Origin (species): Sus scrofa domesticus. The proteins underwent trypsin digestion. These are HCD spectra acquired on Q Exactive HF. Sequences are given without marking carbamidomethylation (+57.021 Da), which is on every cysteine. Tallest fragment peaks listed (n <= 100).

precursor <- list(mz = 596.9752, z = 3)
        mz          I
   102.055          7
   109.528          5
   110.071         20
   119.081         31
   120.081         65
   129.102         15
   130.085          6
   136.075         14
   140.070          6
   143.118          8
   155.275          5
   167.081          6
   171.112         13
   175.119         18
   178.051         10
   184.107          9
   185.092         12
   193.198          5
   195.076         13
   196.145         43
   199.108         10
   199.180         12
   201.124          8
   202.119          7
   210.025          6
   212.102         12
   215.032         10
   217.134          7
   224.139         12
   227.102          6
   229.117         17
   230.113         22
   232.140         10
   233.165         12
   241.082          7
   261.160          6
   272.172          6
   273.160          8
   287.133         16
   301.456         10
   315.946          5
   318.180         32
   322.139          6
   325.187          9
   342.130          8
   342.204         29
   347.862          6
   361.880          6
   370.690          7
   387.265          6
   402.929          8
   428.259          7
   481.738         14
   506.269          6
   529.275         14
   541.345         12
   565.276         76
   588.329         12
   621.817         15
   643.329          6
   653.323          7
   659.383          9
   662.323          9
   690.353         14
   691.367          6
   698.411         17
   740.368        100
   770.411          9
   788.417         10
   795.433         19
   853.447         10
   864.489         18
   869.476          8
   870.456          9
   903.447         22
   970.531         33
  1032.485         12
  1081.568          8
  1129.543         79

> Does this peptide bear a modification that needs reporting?
No, none.

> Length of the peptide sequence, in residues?
Number of residues: 15.

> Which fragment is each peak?
659.383 -> y5, 788.417 -> y6 +E, 903.447 -> y7 +D, 1032.485 -> y8 +E, 1129.543 -> y9 +P, 565.276 -> y9 2+, 621.817 -> y10 2+ +L, 230.113 -> b2 +TQ, 287.133 -> b3 +G, 129.102 -> y1-H2O, 130.085 -> y1-NH3, 770.411 -> y6-H2O, 212.102 -> b2-H2O, 529.275 -> b5-H2O, 202.119 -> a2, 318.180 -> internal GLF, 342.130 -> internal PED, 102.055 -> imm(E), 120.081 -> imm(F)

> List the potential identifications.
TQGLFLPEDENLREK
Posterior probability: 0.99

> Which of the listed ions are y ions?
y5, y6, y7, y8, y9 and y10.

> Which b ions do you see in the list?
b2 and b3.